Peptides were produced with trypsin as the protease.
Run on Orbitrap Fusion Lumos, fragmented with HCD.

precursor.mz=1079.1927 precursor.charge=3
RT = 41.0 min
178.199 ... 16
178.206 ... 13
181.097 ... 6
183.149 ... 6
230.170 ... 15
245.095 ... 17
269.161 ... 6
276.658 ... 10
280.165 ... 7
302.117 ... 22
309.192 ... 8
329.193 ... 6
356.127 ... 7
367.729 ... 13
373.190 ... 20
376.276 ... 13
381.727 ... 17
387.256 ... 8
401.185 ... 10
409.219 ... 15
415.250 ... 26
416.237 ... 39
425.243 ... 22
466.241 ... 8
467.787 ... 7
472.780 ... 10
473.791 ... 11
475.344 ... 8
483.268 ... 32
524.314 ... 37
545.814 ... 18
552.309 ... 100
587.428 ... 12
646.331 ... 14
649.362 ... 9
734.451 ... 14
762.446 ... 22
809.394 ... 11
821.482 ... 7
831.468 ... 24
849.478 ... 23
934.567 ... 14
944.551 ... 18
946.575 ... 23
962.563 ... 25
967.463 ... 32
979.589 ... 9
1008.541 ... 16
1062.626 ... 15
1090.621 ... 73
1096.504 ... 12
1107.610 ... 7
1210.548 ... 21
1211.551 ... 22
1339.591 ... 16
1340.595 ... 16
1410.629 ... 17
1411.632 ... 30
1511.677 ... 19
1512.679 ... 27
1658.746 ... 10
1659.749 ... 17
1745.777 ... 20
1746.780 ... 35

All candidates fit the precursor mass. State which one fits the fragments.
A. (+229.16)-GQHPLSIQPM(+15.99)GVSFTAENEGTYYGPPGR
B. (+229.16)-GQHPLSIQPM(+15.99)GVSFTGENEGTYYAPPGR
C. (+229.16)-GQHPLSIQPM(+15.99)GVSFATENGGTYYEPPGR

(+229.16)-GQHPLSIQPM(+15.99)GVSFTAENEGTYYGPPGR, listed as A.

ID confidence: confident
Peak assignments:
552.309  b3
1090.621  b8
416.237  b6-H2O++
524.314  a3
1746.780  y16 13C
483.268  y5
967.463  y9
1411.632  y13 13C
1512.679  y14 13C
415.250  b2
962.563  b7
831.468  b6-H2O
849.478  b6
762.446  b5
1211.551  y11 13C
302.117  internal PM(+15.99)G
425.243  b6++
1210.548  y11
1745.777  y16
1511.677  y14
545.814  b8++
944.551  b7-H2O
381.727  b5++
1410.629  y13
245.095  internal PM(+15.99)
1659.749  y15 13C
1340.595  y12 13C
1339.591  y12
230.170  intact tag
409.219  y4-NH3
1062.626  a8
734.451  a5
934.567  a7
646.331  y6
1096.504  y10
809.394  y7
1658.746  y15
401.185  internal PM(+15.99)GV
472.780  b7-H2O++
276.658  b3++
649.362  b4
387.256  a2
466.241  y5-NH3
821.482  a6
329.193  y3